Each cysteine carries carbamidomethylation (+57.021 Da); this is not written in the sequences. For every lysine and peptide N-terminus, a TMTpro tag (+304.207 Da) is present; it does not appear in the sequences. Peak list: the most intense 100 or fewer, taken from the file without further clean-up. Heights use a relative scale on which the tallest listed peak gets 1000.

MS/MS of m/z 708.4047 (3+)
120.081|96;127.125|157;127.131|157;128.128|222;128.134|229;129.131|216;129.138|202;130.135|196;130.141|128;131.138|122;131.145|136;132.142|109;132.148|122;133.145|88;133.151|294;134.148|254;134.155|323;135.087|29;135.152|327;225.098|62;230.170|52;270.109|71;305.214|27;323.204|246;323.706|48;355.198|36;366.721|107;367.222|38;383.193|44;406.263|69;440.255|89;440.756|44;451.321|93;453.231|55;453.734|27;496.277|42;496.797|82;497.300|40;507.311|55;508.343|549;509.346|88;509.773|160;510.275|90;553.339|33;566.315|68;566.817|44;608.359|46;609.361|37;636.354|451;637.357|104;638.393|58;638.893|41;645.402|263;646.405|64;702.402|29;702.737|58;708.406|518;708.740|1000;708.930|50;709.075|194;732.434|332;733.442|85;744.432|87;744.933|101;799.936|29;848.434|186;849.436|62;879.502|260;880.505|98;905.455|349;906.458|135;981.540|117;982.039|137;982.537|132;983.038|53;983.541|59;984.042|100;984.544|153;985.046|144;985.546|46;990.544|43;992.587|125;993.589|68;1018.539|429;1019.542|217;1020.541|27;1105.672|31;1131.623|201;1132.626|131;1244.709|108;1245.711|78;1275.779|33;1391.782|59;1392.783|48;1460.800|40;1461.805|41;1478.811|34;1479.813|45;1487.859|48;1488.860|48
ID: TTEPNGLILFSHGK picked at isotope +1 [0.90]
Mods: only the fixed ones | Molecular formula: C84[13C]14H158N20[15N]4O27 | Monoisotopic mass: 2121.2079 Da | Cleavages seen: 11 of 13
Ion assignments: 508.343 is y_2; 636.354 is b_3; 732.434 is y_4; 135.152 is tag reporter; 134.155 is tag reporter; 133.151 is tag reporter; 645.402 is y_3; 879.502 is y_5; 134.148 is tag reporter; 323.204 is y_3++; 128.134 is tag reporter; 128.128 is tag reporter; 129.131 is tag reporter; 129.138 is tag reporter; 130.135 is tag reporter; 127.125 is tag reporter; 127.131 is tag reporter; 131.145 is tag reporter; 130.141 is tag reporter; 992.587 is y_6; 131.138 is tag reporter; 132.148 is tag reporter; 132.142 is tag reporter; 366.721 is y_4++; 637.357 is b_3 13C; 880.505 is y_5 13C; 120.081 is F immonium; 451.321 is y_1; 440.255 is y_5++; 509.346 is y_2 13C; 133.145 is tag reporter; 733.442 is y_4 13C; 496.797 is y_6++; 406.263 is b_1; 993.589 is y_6 13C; 646.405 is y_3 13C; 225.098 is internal SH; 638.393 is y_9++; 702.737 is prec-NH3+++ 13C; 507.311 is b_2; 323.706 is y_3++ 13C; 608.359 is a_3; 440.756 is y_5++ 13C; 638.893 is y_9++ 13C; 1461.805 is b_11-NH3 13C; 497.300 is y_6++ 13C; 1460.800 is b_11-NH3; 367.222 is y_4++ 13C; 609.361 is a_3 13C; 553.339 is y_7++; 1275.779 is y_9; 1105.672 is y_7; 702.402 is prec-NH3+++; 305.214 is cleaved tag

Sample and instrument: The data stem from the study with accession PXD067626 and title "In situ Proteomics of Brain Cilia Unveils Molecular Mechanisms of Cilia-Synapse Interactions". In terms of species, the sample is from Mus musculus. For digestion, trypsin was used. Fragmentation used: HCD.